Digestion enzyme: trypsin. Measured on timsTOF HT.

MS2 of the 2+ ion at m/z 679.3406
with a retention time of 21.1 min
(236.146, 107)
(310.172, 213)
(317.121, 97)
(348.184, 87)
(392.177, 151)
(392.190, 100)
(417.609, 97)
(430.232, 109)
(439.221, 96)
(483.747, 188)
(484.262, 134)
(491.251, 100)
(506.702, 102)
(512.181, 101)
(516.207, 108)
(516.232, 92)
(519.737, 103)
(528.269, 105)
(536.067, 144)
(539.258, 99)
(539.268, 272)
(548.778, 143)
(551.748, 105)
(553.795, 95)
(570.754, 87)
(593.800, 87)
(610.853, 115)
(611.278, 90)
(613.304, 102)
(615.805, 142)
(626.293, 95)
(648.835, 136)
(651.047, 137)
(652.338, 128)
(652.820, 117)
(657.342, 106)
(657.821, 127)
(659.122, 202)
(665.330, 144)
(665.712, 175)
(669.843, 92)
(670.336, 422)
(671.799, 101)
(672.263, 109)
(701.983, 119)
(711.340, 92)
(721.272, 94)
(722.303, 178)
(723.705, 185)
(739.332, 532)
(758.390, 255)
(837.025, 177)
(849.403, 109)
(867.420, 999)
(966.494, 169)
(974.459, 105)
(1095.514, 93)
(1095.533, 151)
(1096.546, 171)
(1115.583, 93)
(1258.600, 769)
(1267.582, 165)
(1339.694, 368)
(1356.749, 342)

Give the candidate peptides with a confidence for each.
VYEVKENGEYK 99%

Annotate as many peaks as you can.
y2 = 310.17; y3 = 439.22; y6 = 739.33; y7 = 867.42; y8 = 966.49; y8++ = 483.75; y9 = 1095.53; y10 = 1258.60; b3 = 392.18; b4 = 491.25; y6-NH3 = 722.30; y7-H2O = 849.40; y9-H2O++ = 539.27; b9-NH3++ = 516.23; precursor-H2O++ = 670.34; y9 M+1 = 1096.55

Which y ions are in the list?
y2, y3, y6, y7, y8, y9 and y10.

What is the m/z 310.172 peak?
m/z 310.172 is identified as y2, representing the last 2 residues (YK), charge 1+.

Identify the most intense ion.
It is y7 at m/z 867.420: the last 7 residues (KENGEYK), charge 1+.

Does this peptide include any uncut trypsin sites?
1 (after K5).